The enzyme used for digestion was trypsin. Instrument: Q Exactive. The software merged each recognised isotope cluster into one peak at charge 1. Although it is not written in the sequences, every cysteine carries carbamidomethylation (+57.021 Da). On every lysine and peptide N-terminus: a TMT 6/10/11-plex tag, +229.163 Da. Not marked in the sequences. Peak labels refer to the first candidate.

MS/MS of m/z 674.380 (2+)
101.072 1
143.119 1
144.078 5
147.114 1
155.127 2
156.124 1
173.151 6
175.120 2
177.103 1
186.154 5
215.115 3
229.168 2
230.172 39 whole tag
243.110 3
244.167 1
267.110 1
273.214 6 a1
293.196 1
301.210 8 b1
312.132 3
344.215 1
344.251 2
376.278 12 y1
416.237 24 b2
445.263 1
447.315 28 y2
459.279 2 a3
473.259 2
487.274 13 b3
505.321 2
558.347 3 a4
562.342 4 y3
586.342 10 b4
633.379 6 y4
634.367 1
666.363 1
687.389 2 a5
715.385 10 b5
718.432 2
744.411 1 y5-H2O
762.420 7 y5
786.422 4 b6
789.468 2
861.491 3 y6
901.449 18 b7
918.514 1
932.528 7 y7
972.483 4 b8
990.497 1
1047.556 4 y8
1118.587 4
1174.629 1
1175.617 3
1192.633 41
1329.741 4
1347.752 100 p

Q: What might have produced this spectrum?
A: ADAVEADAK
Chance of being right: 0.99